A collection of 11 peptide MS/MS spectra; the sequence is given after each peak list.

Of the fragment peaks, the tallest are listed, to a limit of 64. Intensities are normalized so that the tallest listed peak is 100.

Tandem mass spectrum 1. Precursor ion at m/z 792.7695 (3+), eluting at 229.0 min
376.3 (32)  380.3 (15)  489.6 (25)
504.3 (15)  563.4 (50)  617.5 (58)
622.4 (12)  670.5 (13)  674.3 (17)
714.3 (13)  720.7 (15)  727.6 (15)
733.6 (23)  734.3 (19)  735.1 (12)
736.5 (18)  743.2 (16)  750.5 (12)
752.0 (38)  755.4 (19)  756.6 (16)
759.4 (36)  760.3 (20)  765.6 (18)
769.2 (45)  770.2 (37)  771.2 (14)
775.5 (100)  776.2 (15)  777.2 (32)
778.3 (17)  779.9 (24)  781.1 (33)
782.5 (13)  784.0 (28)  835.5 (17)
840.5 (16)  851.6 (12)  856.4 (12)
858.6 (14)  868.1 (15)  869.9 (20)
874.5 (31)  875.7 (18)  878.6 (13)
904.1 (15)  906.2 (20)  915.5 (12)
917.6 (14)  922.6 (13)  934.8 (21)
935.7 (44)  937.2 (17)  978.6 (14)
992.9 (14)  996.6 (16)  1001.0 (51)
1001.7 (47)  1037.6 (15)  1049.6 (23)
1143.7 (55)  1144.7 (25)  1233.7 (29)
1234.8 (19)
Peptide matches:
1. (tmt)-WLPTPATFPVYDPASGAK(tmt) (confidence 99%)
Calculated mass: 2375.2931 Da
Cleavages seen: 9 of 17
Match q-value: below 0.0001
From protein: Succinate-semialdehyde dehydrogenase, mitochondrial (Aldh5a1, P51650)
Ions assigned:
376.3,y1
504.3,y3
759.4,y6
380.3,y6^2
874.5,y7
1037.6,y8
1233.7,y10
617.5,y10^2
777.2,y13^2
727.6,b4
996.6,b7
1143.7,b8
670.5,b10^2
752.0,b11^2
937.2,b15^2
1001.0,b17^2
856.4,y7-H2O
978.6,b7-H2O
760.3,y6 isotope
1144.7,b8 isotope
1234.8,y10 isotope

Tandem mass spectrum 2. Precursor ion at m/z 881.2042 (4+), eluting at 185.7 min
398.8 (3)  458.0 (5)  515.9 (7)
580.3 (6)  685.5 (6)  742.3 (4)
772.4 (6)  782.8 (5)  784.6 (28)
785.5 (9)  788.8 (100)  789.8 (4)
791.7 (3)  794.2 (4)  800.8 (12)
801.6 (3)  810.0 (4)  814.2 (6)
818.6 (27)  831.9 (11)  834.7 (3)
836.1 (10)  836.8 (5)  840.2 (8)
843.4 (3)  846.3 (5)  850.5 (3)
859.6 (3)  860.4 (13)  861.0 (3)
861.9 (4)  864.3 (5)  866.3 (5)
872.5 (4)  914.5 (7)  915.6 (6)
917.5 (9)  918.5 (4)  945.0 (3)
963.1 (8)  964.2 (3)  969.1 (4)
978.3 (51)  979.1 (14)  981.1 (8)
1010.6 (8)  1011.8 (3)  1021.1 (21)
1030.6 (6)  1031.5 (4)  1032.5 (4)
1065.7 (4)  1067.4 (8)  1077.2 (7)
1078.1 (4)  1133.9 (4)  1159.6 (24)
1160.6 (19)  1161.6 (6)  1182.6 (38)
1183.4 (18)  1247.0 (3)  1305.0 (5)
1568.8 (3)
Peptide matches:
1. (tmt)-GLTDEDGLEPIIDK(tmt)PPEDSQPLEM(ox)VGPR (confidence 90%)
Calculated mass: 3520.8013 Da
Cleavages seen: 9 of 27
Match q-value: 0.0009
From protein: Inter-alpha-trypsin inhibitor heavy chain H1 (Itih1, B2RYM3)
Ions assigned:
914.5,y8
784.6,y14^2
963.1,y15^2
1077.2,y17^2
1133.9,y18^2
1182.6,y19^2
788.8,y19^3
860.4,b6
917.5,b7
1030.6,b8
1159.6,b9
978.3,b14^2
918.5,b7 isotope
1031.5,b8 isotope
1160.6,b9 isotope

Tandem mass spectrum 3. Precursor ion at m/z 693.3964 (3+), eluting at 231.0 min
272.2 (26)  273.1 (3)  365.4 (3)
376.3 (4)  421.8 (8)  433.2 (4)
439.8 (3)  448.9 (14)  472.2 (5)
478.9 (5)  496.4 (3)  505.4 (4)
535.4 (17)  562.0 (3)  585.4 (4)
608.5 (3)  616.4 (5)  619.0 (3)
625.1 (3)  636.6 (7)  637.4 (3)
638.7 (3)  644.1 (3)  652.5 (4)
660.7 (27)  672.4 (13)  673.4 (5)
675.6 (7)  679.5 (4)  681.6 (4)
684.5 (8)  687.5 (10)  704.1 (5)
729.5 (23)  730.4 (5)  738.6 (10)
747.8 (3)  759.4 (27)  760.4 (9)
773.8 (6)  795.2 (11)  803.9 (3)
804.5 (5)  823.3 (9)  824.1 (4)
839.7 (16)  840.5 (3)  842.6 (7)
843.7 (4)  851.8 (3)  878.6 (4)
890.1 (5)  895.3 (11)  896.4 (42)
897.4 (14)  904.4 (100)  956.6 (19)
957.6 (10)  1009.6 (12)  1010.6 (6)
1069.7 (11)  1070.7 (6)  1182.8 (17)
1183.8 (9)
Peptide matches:
1. (tmt)-GLESIINIIHSSLAEPR (confidence 99%)
Calculated mass: 2077.1734 Da
Cleavages seen: 12 of 16
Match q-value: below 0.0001
From protein: Fatty acid synthase (Fasn, P12785)
Ions assigned:
272.2,y2
472.2,y4
585.4,y5
672.4,y6
759.4,y7
896.4,y8
448.9,y8^2
1009.6,y9
505.4,y9^2
562.0,y10^2
619.0,y11^2
675.6,y12^2
616.4,b4
729.5,b5
842.6,b6
421.8,b6^2
956.6,b7
1069.7,b8
535.4,b8^2
1182.8,b9
660.7,b10^2
704.1,b11^2
803.9,b13^2
839.7,b14^2
904.4,b15^2
738.6,b12-H2O^2
795.2,b13-H2O^2
895.3,b15-H2O^2
687.5,precursor-H2O^3
673.4,y6 isotope
730.4,b5 isotope
760.4,y7 isotope
843.7,b6 isotope
897.4,y8 isotope
957.6,b7 isotope
1010.6,y9 isotope
1070.7,b8 isotope
1183.8,b9 isotope

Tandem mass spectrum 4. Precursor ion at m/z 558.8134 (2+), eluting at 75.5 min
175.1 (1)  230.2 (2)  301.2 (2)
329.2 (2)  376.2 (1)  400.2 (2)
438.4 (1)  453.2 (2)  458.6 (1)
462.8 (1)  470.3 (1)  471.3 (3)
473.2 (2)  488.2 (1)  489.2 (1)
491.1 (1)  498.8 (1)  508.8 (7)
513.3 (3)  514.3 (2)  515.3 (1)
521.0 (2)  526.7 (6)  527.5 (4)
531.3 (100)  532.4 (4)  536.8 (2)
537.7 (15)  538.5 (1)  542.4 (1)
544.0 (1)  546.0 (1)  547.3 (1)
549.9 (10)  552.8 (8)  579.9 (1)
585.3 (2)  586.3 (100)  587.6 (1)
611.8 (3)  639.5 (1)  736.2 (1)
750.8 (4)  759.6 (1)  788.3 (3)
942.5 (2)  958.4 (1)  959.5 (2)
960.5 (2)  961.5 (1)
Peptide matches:
1. (tmt)-VAADPTTGR (confidence 95%)
Calculated mass: 1115.6138 Da
Cleavages seen: 4 of 8
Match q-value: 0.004
From protein: NHL repeat containing 2 (Nhlrc2, A0ABK0M4I3)
Ions assigned:
531.3,y5
788.3,y8
329.2,b1
400.2,b2
471.3,b3
586.3,b4
513.3,y5-H2O
549.9,precursor-H2O^2
532.4,y5 isotope

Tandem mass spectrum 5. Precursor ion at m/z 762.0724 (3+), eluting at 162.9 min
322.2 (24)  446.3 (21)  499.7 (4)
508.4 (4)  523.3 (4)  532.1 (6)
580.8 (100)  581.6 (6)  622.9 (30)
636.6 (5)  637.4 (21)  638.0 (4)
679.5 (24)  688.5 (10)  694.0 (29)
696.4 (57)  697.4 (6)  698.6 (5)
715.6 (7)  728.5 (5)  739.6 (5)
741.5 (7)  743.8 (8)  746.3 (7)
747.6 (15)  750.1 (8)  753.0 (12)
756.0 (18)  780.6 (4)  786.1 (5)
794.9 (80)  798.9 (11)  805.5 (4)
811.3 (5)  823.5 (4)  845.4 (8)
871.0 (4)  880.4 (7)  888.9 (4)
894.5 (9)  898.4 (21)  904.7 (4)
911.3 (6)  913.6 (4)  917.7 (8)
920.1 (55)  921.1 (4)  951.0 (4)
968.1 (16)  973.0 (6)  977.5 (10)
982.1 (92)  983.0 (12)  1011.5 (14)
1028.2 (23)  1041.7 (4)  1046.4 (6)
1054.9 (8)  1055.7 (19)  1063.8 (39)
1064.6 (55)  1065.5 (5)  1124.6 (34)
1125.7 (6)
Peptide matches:
1. (tmt)-TDLEK(tmt)DIISDTSGEFR (confidence 99%)
Calculated mass: 2283.2000 Da
Cleavages seen: 12 of 15
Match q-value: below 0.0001
From protein: Annexin A2 (Anxa2, Q07936)
Ions assigned:
322.2,y2
508.4,y4
696.4,y6
811.3,y7
898.4,y8
1011.5,y9
1124.6,y10
798.9,y12^2
920.1,y14^2
977.5,y15^2
446.3,b2
688.5,b4
580.8,b6^2
637.4,b7^2
694.0,b8^2
794.9,b10^2
917.7,b13^2
982.1,b14^2
1055.7,b15^2
756.0,precursor-H2O^3
697.4,y6 isotope
1125.7,y10 isotope

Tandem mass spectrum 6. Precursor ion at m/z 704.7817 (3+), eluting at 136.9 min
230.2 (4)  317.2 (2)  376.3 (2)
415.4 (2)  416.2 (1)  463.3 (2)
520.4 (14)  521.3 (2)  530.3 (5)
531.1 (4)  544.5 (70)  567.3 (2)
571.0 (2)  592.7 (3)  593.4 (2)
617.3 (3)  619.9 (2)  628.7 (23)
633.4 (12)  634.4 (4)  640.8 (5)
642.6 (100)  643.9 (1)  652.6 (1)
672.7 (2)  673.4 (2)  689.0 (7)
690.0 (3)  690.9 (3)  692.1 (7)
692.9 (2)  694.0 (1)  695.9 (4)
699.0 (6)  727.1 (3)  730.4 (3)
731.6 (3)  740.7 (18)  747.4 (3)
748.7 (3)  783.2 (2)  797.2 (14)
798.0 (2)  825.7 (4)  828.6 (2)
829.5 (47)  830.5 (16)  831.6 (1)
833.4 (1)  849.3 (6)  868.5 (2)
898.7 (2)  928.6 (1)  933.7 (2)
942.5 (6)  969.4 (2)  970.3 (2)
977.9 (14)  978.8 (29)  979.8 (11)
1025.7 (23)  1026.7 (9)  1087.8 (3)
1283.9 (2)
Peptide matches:
1. (tmt)-SVSNLK(tmt)PVPVIGSK(tmt) (confidence 99%)
Calculated mass: 2111.3287 Da
Cleavages seen: 11 of 13
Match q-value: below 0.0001
From protein: Saccharopine dehydrogenase-like oxidoreductase (Sccpdh, Q6AY30)
Ions assigned:
376.3,y1
520.4,y3
633.4,y4
829.5,y6
928.6,y7
1025.7,y8
692.1,y9^2
748.7,y10^2
849.3,y12^2
898.7,y13^2
317.2,b1
617.3,b4
730.4,b5
1087.8,b6
544.5,b6^2
642.6,b8^2
740.7,b10^2
797.2,b11^2
825.7,b12^2
699.0,precursor-H2O^3
521.3,y3 isotope
634.4,y4 isotope
830.5,y6 isotope
1026.7,y8 isotope

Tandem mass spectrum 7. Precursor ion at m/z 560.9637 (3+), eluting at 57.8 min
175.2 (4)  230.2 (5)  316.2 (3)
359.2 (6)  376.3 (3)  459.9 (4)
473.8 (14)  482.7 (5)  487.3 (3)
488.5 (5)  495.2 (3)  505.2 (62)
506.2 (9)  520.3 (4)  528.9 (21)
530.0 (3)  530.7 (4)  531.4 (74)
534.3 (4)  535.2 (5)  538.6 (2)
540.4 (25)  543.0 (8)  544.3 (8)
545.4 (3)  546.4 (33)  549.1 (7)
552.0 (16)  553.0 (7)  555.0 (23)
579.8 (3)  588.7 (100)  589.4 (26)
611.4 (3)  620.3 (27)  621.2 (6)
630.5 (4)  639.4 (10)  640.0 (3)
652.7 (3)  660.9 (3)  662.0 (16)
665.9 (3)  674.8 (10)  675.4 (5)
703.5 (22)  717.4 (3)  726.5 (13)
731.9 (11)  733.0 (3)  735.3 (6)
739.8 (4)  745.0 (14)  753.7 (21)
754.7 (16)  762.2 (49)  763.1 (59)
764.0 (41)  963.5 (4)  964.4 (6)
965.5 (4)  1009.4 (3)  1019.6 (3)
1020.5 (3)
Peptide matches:
1. (tmt)-ETK(tmt)EDDTAGTR (confidence 99%)
Calculated mass: 1679.8732 Da
Cleavages seen: 9 of 10
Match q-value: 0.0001
From protein: Dihydropyrimidinase (Dpys, Q63150)
Ions assigned:
175.2,y1
505.2,y5
620.3,y6
735.3,y7
611.4,y9^2
662.0,y10^2
359.2,b1
473.8,b4^2
531.4,b5^2
588.7,b6^2
639.4,b7^2
674.8,b8^2
703.5,b9^2
753.7,b10^2
316.2,y3-NH3
745.0,b10-H2O^2
555.0,precursor-H2O^3
506.2,y5 isotope
621.2,y6 isotope

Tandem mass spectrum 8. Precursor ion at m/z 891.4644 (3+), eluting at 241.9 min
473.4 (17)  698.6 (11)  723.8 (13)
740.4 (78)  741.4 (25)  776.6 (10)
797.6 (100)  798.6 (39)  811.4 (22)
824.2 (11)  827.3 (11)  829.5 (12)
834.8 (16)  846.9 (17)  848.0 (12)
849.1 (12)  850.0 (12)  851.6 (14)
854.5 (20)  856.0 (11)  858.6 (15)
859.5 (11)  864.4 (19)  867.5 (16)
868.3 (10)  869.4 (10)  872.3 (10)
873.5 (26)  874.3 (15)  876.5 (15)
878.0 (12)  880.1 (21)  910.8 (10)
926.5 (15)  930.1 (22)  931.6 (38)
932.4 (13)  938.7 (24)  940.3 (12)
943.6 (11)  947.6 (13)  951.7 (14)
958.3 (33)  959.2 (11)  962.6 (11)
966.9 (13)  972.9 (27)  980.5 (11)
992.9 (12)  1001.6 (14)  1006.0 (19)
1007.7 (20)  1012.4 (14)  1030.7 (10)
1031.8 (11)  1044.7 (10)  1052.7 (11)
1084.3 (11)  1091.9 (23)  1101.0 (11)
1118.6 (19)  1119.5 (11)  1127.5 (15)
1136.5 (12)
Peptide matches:
1. (tmt)-EILLVPGNSFFVDNSAPSSFFR (confidence 90%)
Calculated mass: 2671.3849 Da
Cleavages seen: 8 of 21
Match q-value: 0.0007
From protein: Kynurenine/alpha-aminoadipate aminotransferase, mitochondrial (Aadat, Q64602)
Ions assigned:
740.4,y6
811.4,y7
1012.4,y9
1127.5,y10
938.7,y17^2
1044.7,y19^2
698.6,b4
797.6,b5
951.7,b7
931.6,b15^2
958.3,b16-H2O^2
741.4,y6 isotope
798.6,b5 isotope

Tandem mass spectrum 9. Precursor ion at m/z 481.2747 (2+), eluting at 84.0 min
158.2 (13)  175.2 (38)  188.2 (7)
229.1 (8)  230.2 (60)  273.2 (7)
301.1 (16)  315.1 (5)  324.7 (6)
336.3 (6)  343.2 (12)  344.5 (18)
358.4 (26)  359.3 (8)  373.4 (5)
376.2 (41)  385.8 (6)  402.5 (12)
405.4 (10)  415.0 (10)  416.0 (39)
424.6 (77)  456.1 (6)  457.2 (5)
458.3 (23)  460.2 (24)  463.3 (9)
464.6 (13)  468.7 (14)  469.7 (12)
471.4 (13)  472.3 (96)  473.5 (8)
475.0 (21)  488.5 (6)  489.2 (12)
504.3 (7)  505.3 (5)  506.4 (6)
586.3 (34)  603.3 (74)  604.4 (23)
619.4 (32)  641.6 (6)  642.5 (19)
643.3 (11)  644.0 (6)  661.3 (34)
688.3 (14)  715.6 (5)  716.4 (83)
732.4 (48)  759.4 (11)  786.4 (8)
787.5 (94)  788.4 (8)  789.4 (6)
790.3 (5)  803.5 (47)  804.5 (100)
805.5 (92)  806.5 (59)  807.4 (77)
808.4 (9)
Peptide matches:
1. (tmt)-AGMNIAR (confidence 98%)
Calculated mass: 960.5378 Da
Cleavages seen: 6 of 6
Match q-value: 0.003
From protein: Pyruvate kinase PKLR (Pklr, P12928)
Ions assigned:
175.2,y1
359.3,y3
604.4,y5
661.3,y6
301.1,b1
358.4,b2
489.2,b3
603.3,b4
716.4,b5
787.5,b6
158.2,y1-NH3
229.1,y2-NH3
471.4,b3-H2O
273.2,a1
759.4,a6
472.3,precursor-H2O^2
788.4,b6 isotope

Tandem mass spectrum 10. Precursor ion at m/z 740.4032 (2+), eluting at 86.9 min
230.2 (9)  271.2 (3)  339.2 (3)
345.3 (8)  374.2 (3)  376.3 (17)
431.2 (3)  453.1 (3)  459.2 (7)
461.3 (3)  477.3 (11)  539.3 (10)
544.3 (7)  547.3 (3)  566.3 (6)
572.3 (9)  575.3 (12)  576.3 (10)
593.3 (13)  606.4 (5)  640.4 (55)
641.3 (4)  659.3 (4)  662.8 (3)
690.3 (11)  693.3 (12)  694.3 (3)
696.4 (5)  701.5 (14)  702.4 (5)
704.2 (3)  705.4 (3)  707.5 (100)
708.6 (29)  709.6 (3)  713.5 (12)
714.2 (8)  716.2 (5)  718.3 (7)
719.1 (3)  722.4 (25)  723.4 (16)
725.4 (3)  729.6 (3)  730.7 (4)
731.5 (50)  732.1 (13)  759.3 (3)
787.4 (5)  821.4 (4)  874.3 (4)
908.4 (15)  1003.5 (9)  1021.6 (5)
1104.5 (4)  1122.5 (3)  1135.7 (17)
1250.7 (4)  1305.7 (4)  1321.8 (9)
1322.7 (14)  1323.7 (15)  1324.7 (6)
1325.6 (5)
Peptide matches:
1. (tmt)-DNLSQSETK(tmt) (confidence 99%)
Calculated mass: 1478.7982 Da
Cleavages seen: 8 of 8
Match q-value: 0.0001
From protein: Nucleoprotein TPR (Tpr, F1MA98)
Ions assigned:
376.3,y1
477.3,y2
606.4,y3
693.3,y4
821.4,y5
908.4,y6
1021.6,y7
1135.7,y8
345.3,b1
459.2,b2
572.3,b3
659.3,b4
787.4,b5
1003.5,b7
1104.5,b8
431.2,a2
544.3,a3
731.5,precursor-H2O^2
732.1,precursor-NH3^2
694.3,y4 isotope

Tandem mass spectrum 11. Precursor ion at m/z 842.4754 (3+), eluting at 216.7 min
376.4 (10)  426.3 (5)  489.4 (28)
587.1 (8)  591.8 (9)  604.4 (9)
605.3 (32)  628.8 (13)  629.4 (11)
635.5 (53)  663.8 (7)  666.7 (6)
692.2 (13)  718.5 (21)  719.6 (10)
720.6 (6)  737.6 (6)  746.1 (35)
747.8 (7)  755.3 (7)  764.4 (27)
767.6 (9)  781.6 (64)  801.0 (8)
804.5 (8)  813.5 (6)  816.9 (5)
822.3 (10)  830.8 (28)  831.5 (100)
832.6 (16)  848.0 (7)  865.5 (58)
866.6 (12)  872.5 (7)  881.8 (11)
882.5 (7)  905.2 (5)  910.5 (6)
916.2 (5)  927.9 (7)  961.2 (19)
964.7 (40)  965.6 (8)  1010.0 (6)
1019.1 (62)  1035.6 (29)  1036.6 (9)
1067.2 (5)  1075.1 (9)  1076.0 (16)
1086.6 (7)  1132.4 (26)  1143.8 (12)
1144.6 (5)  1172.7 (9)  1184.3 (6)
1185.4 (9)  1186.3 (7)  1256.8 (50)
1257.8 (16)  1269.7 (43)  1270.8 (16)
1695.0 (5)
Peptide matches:
1. (tmt)-FIDLIPTNLPHAVTC(cam)DIK(tmt) (confidence 99%)
Calculated mass: 2524.4129 Da
Cleavages seen: 14 of 17
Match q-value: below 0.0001
Ions assigned:
376.4,y1
489.4,y2
604.4,y3
764.4,y4
865.5,y5
964.7,y6
1035.6,y7
1172.7,y8
587.1,y8^2
1269.7,y9
635.5,y9^2
692.2,y10^2
1695.0,y13
848.0,y13^2
961.2,y15^2
1075.1,y17^2
605.3,b3
718.5,b4
831.5,b5
1143.8,b8
1256.8,b9
628.8,b9^2
746.1,b11^2
781.6,b12^2
830.8,b13^2
881.8,b14^2
1076.0,b17^2
813.5,b5-H2O
910.5,b6-H2O
872.5,b14-H2O^2
719.6,b4 isotope
832.6,b5 isotope
866.6,y5 isotope
965.6,y6 isotope
1036.6,y7 isotope
1144.6,b8 isotope
1257.8,b9 isotope
1270.8,y9 isotope

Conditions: The sample is from Rattus norvegicus. Sample conditions: strain: Han Wistar (RjHan:WI); time: 12 weeks on diet; diet: CDAA and CSAA animals mixed in one TMT plex. Protein cleavage by trypsin. Instrument and fragmentation method: Orbitrap Fusion Lumos, CID. Expect fragment mass errors of up to 0.5 m/z.